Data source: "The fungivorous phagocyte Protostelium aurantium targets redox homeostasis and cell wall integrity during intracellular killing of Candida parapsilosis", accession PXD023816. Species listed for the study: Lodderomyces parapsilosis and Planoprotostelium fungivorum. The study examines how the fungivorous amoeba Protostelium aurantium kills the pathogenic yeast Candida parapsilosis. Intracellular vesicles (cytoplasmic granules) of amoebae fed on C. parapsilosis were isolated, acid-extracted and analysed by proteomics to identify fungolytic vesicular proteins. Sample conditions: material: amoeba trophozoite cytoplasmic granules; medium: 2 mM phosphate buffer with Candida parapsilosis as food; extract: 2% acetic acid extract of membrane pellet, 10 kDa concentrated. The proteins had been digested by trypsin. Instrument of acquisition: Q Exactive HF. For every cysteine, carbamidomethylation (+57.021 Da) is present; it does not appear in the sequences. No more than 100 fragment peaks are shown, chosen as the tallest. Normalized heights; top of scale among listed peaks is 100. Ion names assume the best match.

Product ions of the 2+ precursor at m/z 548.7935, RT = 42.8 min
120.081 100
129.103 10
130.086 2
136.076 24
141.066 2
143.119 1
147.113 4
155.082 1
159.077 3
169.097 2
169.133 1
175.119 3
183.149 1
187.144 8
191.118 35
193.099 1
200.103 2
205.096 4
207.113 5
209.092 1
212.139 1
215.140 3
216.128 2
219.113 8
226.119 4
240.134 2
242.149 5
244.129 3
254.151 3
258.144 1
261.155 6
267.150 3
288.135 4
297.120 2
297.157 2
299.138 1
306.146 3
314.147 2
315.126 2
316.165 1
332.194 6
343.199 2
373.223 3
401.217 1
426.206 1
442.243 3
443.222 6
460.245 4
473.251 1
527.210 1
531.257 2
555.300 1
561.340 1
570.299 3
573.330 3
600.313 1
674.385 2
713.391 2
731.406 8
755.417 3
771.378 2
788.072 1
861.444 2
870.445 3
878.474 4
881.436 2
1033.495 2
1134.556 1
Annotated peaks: 147.113 is y1 +K; 261.155 is y2 +N; 332.194 is y3 +A; 460.245 is y4 +Q; 573.330 is y5 +I; 674.385 is y6 +T; 731.406 is y7 +G; 878.474 is y8 +F; 219.113 is b2 +AF; 129.103 is y1-H2O; 130.086 is y1-NH3; 244.129 is y2-NH3; 442.243 is y4-H2O; 443.222 is y4-NH3; 713.391 is y7-H2O; 861.444 is y8-NH3; 191.118 is a2; 141.066 is int. GT-H2O; 159.077 is int. GT; 187.144 is int. TI-CO; 200.103 is int. QA; 205.096 is int. FG; 215.140 is int. TI; 242.149 is int. IQ; 288.135 is int. FGT-H2O; 306.146 is int. FGT; 314.147 is int. QAN; 343.199 is int. TIQ; 120.081 is immonium F
Peptide matches: {"AFFGTIQANK": "99%"}
Mods: none
Formula: C51H77N13O14
Precursor error: +1.1 ppm
Share of listed intensity explained: 72%
Residues the ladder does not order: A1-F2